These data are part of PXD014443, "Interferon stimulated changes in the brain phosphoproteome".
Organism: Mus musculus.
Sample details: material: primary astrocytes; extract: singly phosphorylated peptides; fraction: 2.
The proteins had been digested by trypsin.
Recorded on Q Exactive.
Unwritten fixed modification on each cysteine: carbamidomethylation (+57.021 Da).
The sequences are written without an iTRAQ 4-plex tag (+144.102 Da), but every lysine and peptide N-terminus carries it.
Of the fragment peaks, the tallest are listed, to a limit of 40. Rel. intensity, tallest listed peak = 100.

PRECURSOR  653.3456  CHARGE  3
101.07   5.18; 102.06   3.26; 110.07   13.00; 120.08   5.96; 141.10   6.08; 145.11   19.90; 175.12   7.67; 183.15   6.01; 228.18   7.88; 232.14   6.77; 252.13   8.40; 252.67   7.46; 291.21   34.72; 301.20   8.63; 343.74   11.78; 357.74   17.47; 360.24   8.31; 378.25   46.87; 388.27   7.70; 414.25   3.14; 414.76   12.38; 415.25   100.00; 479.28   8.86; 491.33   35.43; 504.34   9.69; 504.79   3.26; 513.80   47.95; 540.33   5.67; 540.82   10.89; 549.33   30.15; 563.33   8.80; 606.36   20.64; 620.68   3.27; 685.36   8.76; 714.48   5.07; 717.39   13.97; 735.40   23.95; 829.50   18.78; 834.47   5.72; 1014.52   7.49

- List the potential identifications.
  #1 SKPLDQS[Phospho]VEDLSK (0.99)

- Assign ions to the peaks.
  [(101.07, "immonium Q"), (102.06, "immonium E"), (145.11, "cleaved tag"), (232.14, "b1"), (252.67, "b2++"), (291.21, "y1"), (301.20, "b3++"), (357.74, "b4++"), (360.24, "y2-H2O"), (378.25, "y2"), (415.25, "b5++"), (479.28, "b6++"), (491.33, "y3"), (504.34, "b2"), (513.80, "b7-H3PO4++"), (563.33, "b8-H3PO4++"), (606.36, "y4"), (620.68, "parent-H3PO4+++"), (685.36, "b10-H3PO4++"), (714.48, "b4"), (717.39, "y5-H2O"), (735.40, "y5"), (829.50, "b5"), (834.47, "y6")]

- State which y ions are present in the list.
  y1, y2, y3, y4, y5 and y6.

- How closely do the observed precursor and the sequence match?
  Calculated m/z 653.3451 implies an error of +0.8 ppm.